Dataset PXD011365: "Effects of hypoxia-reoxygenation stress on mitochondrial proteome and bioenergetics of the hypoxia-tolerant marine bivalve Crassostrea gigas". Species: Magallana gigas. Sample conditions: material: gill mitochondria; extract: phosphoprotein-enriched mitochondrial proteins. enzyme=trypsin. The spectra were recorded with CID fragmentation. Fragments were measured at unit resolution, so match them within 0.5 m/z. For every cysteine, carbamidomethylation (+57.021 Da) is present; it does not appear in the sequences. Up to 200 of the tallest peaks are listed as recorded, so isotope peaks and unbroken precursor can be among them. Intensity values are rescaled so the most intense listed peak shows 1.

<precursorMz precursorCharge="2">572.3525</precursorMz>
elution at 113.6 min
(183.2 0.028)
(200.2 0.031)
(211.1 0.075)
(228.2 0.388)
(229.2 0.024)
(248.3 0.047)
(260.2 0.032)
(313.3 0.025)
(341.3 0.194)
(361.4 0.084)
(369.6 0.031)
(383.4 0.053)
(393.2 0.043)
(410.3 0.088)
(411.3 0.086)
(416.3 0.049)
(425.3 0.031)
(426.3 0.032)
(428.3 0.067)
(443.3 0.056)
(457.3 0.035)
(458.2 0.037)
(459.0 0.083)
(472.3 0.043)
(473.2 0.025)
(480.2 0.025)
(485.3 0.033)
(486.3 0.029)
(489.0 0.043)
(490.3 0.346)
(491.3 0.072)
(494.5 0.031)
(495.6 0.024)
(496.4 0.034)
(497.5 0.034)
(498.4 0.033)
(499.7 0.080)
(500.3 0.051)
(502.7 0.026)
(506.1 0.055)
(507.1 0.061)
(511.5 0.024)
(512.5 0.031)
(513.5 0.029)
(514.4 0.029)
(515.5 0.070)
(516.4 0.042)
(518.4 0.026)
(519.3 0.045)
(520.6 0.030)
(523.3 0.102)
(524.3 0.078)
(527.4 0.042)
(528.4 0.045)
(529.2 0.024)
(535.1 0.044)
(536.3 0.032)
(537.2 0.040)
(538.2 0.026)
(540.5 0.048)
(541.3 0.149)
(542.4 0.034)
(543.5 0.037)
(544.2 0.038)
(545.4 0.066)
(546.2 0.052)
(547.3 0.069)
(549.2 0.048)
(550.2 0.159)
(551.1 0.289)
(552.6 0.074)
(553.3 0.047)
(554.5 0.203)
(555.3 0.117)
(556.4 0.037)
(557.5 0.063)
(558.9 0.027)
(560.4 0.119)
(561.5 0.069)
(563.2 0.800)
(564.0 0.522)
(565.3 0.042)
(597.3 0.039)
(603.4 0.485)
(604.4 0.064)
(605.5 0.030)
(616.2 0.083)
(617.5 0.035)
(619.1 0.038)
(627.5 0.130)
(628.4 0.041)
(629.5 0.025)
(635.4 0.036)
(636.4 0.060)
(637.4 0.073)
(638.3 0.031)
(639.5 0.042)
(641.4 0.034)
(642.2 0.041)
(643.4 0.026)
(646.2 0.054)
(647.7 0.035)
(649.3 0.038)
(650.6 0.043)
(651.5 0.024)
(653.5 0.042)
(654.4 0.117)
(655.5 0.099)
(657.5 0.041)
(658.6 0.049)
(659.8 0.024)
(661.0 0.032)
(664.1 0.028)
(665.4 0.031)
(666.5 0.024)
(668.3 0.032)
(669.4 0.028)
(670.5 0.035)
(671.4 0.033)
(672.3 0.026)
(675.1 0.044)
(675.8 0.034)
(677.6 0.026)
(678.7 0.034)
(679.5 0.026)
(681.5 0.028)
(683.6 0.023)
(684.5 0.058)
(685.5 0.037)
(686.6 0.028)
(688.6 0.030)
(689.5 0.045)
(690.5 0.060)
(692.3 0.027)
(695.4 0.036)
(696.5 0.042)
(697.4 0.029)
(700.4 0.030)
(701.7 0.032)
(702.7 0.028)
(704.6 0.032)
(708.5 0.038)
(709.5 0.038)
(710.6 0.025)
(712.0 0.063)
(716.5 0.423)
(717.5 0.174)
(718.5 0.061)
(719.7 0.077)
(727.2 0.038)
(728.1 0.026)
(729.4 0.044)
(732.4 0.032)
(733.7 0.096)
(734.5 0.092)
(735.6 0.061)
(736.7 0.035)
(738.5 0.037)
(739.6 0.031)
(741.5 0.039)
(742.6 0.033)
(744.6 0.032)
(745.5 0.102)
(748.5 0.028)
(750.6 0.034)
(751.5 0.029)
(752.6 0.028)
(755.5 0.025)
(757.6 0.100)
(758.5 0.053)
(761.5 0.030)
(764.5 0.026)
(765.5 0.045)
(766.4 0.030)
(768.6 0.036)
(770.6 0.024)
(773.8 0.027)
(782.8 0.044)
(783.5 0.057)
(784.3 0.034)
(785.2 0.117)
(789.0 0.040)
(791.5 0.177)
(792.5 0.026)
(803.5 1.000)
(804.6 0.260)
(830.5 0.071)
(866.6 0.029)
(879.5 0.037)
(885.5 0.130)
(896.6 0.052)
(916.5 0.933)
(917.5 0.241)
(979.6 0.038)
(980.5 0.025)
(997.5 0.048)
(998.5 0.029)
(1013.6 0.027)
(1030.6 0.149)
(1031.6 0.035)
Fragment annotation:
| m/z | ion |
|---|---|
| 211.1 | b2-17 |
| 228.2 | b2 |
| 341.3 | b3 |
| 361.4 | y3 |
| 410.3 | b4-18 |
| 428.3 | b4 |
| 459.0 | y8^2 |
| 490.3 | y4 |
| 491.3 | y4 isotope |
| 523.3 | b5-18 |
| 541.3 | b5 |
| 542.4 | b5 isotope |
| 563.2 | prec-18^2 |
| 603.4 | y5 |
| 604.4 | y5 isotope |
| 636.4 | b6-18 |
| 654.4 | b6 |
| 716.5 | y6 |
| 717.5 | y6 isotope |
| 783.5 | b7 |
| 784.3 | b7 isotope |
| 803.5 | y7 |
| 804.6 | y7 isotope |
| 879.5 | b8-17 |
| 896.6 | b8 |
| 916.5 | y8 |
| 917.5 | y8 isotope |
| 979.6 | b9-18 |
| 1030.6 | y9 |
| 1031.6 | y9 isotope |
Suggested sequence: INLSLLELTK
ID confidence: very high, 99%
Modified residues: none
Chemical formula: C52H94N12O16
Error: -0.5 ppm
Intensity explained: 44%
Bonds covered: 8 of 9
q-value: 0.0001
Order not shown by the fragments: T9-K10